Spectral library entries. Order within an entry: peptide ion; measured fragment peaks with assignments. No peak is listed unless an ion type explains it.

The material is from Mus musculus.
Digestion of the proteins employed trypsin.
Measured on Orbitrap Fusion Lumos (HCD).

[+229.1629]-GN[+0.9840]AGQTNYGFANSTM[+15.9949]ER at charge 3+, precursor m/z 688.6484
mz: 120.081 int: 56 annotation: Imm-F
mz: 136.076 int: 59 annotation: Imm-Y
mz: 175.119 int: 28 annotation: y1
mz: 186.087 int: 10 annotation: GQ internal
mz: 216.098 int: 14 annotation: TN internal
mz: 230.170 int: 19 annotation: tag ion
mz: 287.192 int: 11 annotation: b1
mz: 402.219 int: 97 annotation: b2
mz: 473.256 int: 67 annotation: b3
mz: 488.246 int: 9 annotation: y4-CH4SO
mz: 530.277 int: 49 annotation: b4
mz: 552.244 int: 7 annotation: y4
mz: 575.278 int: 17 annotation: y5-CH4SO
mz: 630.341 int: 26 annotation: a5
mz: 639.276 int: 17 annotation: y5
mz: 658.336 int: 88 annotation: b5
mz: 731.388 int: 8 annotation: a6
mz: 741.373 int: 24 annotation: b6-H2O
mz: 753.319 int: 27 annotation: y6
mz: 759.383 int: 25 annotation: b6
mz: 760.358 int: 72 annotation: y7-CH4SO
mz: 824.356 int: 40 annotation: y7
mz: 845.431 int: 9 annotation: a7
mz: 855.416 int: 8 annotation: b7-H2O
mz: 873.427 int: 84 annotation: b7
mz: 907.427 int: 37 annotation: y8-CH4SO
mz: 964.448 int: 100 annotation: y9-CH4SO
mz: 971.425 int: 17 annotation: y8
mz: 1008.495 int: 10 annotation: a8
mz: 1028.446 int: 37 annotation: y9
mz: 1036.489 int: 9 annotation: b8
mz: 1076.483 int: 17 annotation: b9-NH3
mz: 1093.510 int: 20 annotation: b9
mz: 1127.510 int: 24 annotation: y10-CH4SO
mz: 1191.508 int: 8 annotation: y10
mz: 1241.552 int: 11 annotation: y11-CH4SO
Confidence in the match: 99%

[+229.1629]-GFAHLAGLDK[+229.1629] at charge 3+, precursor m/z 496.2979
mz: 120.081 int: 2 annotation: Imm-F
mz: 230.170 int: 16 annotation: tag ion
mz: 251.150 int: 1 annotation: HL internal
mz: 287.192 int: 3 annotation: b1
mz: 321.682 int: 28 annotation: b4^2
mz: 376.276 int: 27 annotation: y1
mz: 378.224 int: 3 annotation: b5^2
mz: 406.265 int: 6 annotation: a2
mz: 413.742 int: 1 annotation: b6^2
mz: 434.260 int: 23 annotation: b2
mz: 442.253 int: 1 annotation: b7^2
mz: 477.302 int: 17 annotation: a3
mz: 491.303 int: 16 annotation: y2
mz: 505.297 int: 100 annotation: b3
mz: 604.387 int: 5 annotation: y3
mz: 614.361 int: 13 annotation: a4
mz: 642.356 int: 25 annotation: b4
mz: 661.408 int: 24 annotation: y4
mz: 732.445 int: 29 annotation: y5
mz: 845.529 int: 5 annotation: y6
Confidence in the match: 99%

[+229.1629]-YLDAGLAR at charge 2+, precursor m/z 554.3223
mz: 136.076 int: 7 annotation: Imm-Y
mz: 158.092 int: 11 annotation: y1-NH3
mz: 171.113 int: 9 annotation: GL internal
mz: 175.119 int: 41 annotation: y1
mz: 229.129 int: 13 annotation: y2-NH3
mz: 230.170 int: 44 annotation: tag ion
mz: 242.150 int: 11 annotation: AGL internal
mz: 246.156 int: 5 annotation: y2
mz: 342.214 int: 3 annotation: y3-NH3
mz: 357.177 int: 4 annotation: LDAG internal
mz: 365.239 int: 10 annotation: a1
mz: 393.234 int: 19 annotation: b1
mz: 416.262 int: 4 annotation: y4
mz: 470.271 int: 3 annotation: y5-NH3
mz: 478.323 int: 4 annotation: a2
mz: 487.299 int: 100 annotation: y5
mz: 506.318 int: 10 annotation: b2
mz: 545.316 int: 4 annotation: precursor-H2O^2
mz: 602.326 int: 10 annotation: y6
mz: 621.344 int: 67 annotation: b3
mz: 692.381 int: 14 annotation: b4
mz: 715.409 int: 18 annotation: y7
mz: 749.403 int: 89 annotation: b5
mz: 834.492 int: 20 annotation: a6
mz: 862.486 int: 30 annotation: b6
mz: 933.523 int: 9 annotation: b7
Confidence in the match: 99%

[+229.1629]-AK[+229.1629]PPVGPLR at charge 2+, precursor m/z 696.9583
mz: 175.119 int: 36 annotation: y1
mz: 230.170 int: 78 annotation: tag ion
mz: 273.213 int: 14 annotation: a1
mz: 294.181 int: 5 annotation: PPV internal
mz: 301.208 int: 16 annotation: b1
mz: 351.203 int: 4 annotation: PPVG internal
mz: 368.230 int: 7 annotation: y7^2
mz: 385.256 int: 6 annotation: y3
mz: 425.251 int: 14 annotation: y4-NH3
mz: 442.278 int: 13 annotation: y4
mz: 476.324 int: 22 annotation: b5^2
mz: 504.835 int: 29 annotation: b6^2
mz: 546.859 int: 12 annotation: y8^2
mz: 561.340 int: 6 annotation: PPVGPL internal
mz: 609.902 int: 15 annotation: b8^2
mz: 630.471 int: 34 annotation: a2
mz: 638.399 int: 9 annotation: y6
mz: 658.466 int: 81 annotation: b2
mz: 687.954 int: 7 annotation: precursor-H2O^2
mz: 688.445 int: 71 annotation: precursor-NH3^2
mz: 718.425 int: 53 annotation: y7-NH3
mz: 735.451 int: 100 annotation: y7
mz: 755.519 int: 8 annotation: b3
mz: 923.644 int: 18 annotation: a5
mz: 951.639 int: 18 annotation: b5
mz: 1008.660 int: 16 annotation: b6
mz: 1075.684 int: 6 annotation: y8-NH3
mz: 1092.709 int: 22 annotation: y8
Confidence in the match: 99%

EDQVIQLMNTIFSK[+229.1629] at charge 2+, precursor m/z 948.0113
mz: 120.081 int: 10 annotation: Imm-F
mz: 200.139 int: 5 annotation: QV-CO internal
mz: 214.155 int: 5 annotation: IQ-CO internal
mz: 216.098 int: 6 annotation: NT internal
mz: 227.066 int: 18 annotation: b2-H2O
mz: 228.134 int: 7 annotation: QV internal
mz: 230.170 int: 53 annotation: tag ion
mz: 242.150 int: 23 annotation: IQ internal
mz: 244.093 int: 24 annotation: DQ internal
mz: 245.077 int: 6 annotation: b2
mz: 341.218 int: 7 annotation: QVI internal
mz: 343.161 int: 10 annotation: DQV internal
mz: 345.140 int: 6 annotation: a3
mz: 347.138 int: 4 annotation: MNT internal
mz: 355.125 int: 74 annotation: b3-H2O
mz: 355.234 int: 6 annotation: IQL internal
mz: 373.135 int: 82 annotation: b3
mz: 376.276 int: 58 annotation: y1
mz: 444.208 int: 9 annotation: a4
mz: 454.193 int: 23 annotation: b4-H2O
mz: 463.308 int: 58 annotation: y2
mz: 472.204 int: 31 annotation: b4
mz: 567.277 int: 6 annotation: b5-H2O
mz: 585.288 int: 7 annotation: b5
mz: 610.376 int: 100 annotation: y3
mz: 723.460 int: 39 annotation: y4
mz: 806.498 int: 4 annotation: y5-H2O
mz: 824.507 int: 31 annotation: y5
mz: 920.540 int: 10 annotation: y6-H2O
mz: 921.523 int: 15 annotation: y6-NH3
mz: 938.551 int: 52 annotation: y6
mz: 1051.579 int: 8 annotation: y7-H2O
mz: 1052.566 int: 8 annotation: y7-NH3
mz: 1069.591 int: 70 annotation: y7
mz: 1164.668 int: 5 annotation: y8-H2O
mz: 1165.648 int: 9 annotation: y8-NH3
mz: 1182.673 int: 47 annotation: y8
mz: 1292.719 int: 8 annotation: y9-H2O
mz: 1293.706 int: 21 annotation: y9-NH3
mz: 1310.733 int: 37 annotation: y9
mz: 1406.788 int: 5 annotation: y10-NH3
mz: 1423.815 int: 24 annotation: y10
Confidence in the match: 99%

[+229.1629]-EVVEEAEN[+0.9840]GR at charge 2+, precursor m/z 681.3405
mz: 158.092 int: 11 annotation: y1-NH3
mz: 173.092 int: 2 annotation: EA-CO internal
mz: 175.119 int: 13 annotation: y1
mz: 201.087 int: 2 annotation: EA internal
mz: 215.114 int: 8 annotation: y2-NH3
mz: 229.118 int: 3 annotation: VE internal
mz: 230.170 int: 26 annotation: tag ion
mz: 232.140 int: 100 annotation: y2
mz: 259.092 int: 2 annotation: EE internal
mz: 330.141 int: 4 annotation: y3-NH3
mz: 331.218 int: 11 annotation: a1
mz: 347.167 int: 15 annotation: y3
mz: 359.213 int: 36 annotation: b1
mz: 430.286 int: 9 annotation: a2
mz: 458.281 int: 32 annotation: b2
mz: 476.210 int: 2 annotation: y4
mz: 529.354 int: 4 annotation: a3
mz: 547.247 int: 21 annotation: y5
mz: 557.349 int: 24 annotation: b3
mz: 658.397 int: 5 annotation: a4
mz: 672.336 int: 5 annotation: precursor-H2O^2
mz: 676.289 int: 13 annotation: y6
mz: 686.391 int: 31 annotation: b4
mz: 787.440 int: 8 annotation: a5
mz: 805.332 int: 10 annotation: y7
mz: 815.434 int: 35 annotation: b5
mz: 858.478 int: 3 annotation: a6
mz: 868.459 int: 2 annotation: b6-H2O
mz: 886.471 int: 21 annotation: b6
mz: 904.400 int: 17 annotation: y8
mz: 987.521 int: 3 annotation: a7
mz: 1003.468 int: 26 annotation: y9
mz: 1015.513 int: 14 annotation: b7
mz: 1112.525 int: 2 annotation: b8-H2O
mz: 1130.540 int: 35 annotation: b8
Confidence in the match: 99%